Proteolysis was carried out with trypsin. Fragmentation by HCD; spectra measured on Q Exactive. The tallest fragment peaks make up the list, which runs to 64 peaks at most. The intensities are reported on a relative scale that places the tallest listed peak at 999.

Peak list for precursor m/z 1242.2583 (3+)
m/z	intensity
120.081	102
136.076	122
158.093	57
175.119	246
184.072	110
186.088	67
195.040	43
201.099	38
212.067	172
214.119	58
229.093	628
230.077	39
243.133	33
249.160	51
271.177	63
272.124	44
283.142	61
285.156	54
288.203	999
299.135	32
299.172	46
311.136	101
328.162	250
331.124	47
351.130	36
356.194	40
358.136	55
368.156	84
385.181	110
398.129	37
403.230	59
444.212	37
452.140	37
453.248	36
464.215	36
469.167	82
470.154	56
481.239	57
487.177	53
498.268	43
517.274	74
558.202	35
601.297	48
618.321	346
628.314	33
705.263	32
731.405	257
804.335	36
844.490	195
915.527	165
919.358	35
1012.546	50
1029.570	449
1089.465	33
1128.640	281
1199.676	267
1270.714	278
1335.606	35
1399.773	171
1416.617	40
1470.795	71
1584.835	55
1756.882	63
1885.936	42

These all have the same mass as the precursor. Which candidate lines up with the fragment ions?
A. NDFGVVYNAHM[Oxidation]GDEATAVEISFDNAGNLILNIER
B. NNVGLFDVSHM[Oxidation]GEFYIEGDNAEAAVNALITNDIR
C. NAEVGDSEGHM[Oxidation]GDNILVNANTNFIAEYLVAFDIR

Option B.

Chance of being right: 99%
Labelled peaks:
| m/z | ion |
|---|---|
| 288.203 | y2 |
| 229.093 | b2 |
| 1029.570 | y9 |
| 618.321 | y5 |
| 1128.640 | y10 |
| 1270.714 | y12 |
| 1199.676 | y11 |
| 731.405 | y6 |
| 328.162 | b3 |
| 175.119 | y1 |
| 844.490 | y7 |
| 212.067 | b2-NH3 |
| 915.527 | y8 |
| 136.076 | immonium Y |
| 385.181 | b4 |
| 120.081 | immonium F |
| 311.136 | b3-NH3 |
| 368.156 | b4-NH3 |
| 517.274 | y4 |
| 1470.795 | y14 |
| 186.088 | int NA |
| 1756.882 | y17 |
| 271.177 | y2-NH3 |
| 403.230 | y3 |
| 214.119 | int NV |
| 158.093 | y1-NH3 |
| 481.239 | b5-NH3 |
| 358.136 | int GDNA |
| 1584.835 | y15 |
| 285.156 | int AVN |
| 1012.546 | y9-NH3 |
| 601.297 | y5-NH3 |
| 331.124 | int TND |
| 299.172 | int NAL |
| 272.124 | int AEA |
| 498.268 | b5 |
| 1885.936 | y18 |
| 1416.617 | b13 |
| 356.194 | int AAVN |
| 230.077 | int DN |
| 201.099 | a2 |
| 444.212 | int ITND |
| 243.133 | int IE |
| 628.314 | b6-NH3 |